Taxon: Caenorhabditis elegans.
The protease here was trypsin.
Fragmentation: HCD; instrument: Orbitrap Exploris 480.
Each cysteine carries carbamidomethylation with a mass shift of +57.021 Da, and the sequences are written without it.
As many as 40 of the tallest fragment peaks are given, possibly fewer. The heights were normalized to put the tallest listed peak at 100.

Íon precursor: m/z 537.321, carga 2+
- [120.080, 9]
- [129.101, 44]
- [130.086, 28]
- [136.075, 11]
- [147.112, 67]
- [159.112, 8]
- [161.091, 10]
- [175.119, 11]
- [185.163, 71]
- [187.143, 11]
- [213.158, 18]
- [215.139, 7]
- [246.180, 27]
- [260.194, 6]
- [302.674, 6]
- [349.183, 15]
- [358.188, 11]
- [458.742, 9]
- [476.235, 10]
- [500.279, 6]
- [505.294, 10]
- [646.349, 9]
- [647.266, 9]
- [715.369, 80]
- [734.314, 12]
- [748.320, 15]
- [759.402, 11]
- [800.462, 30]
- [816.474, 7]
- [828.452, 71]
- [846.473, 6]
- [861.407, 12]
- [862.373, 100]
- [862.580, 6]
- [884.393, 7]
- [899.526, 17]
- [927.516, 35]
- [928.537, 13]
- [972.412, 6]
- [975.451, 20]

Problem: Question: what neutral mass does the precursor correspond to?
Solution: The m/z less the proton mass (1.00728), all multiplied by 2, is 1072.627 Da.

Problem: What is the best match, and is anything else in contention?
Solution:
1. TRLESQIVK | 98%

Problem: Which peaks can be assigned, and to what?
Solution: 129.101 [y_1-H2O], 130.086 [y_1-NH3], 147.112 [y_1], 185.163 [internal IV-CO], 213.158 [internal IV], 246.180 [y_2], 349.183 [b_6-H2O 2+], 358.188 [b_6 2+], 500.279 [b_4], 715.369 [b_6], 800.462 [a_7], 816.474 [y_7], 828.452 [b_7], 899.526 [a_8], 927.516 [b_8]

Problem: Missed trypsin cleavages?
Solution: n = 1; after R2.

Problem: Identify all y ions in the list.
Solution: y1, y2 and y7.

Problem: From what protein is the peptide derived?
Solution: UDP-Glucose Glycoprotein glucosylTransferase (uggt-1, Q9GPA0), residues 828 to 836.

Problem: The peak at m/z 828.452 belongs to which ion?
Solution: m/z 828.452 represents b_7, namely the first 7 residues (TRLESQI), charge 1+.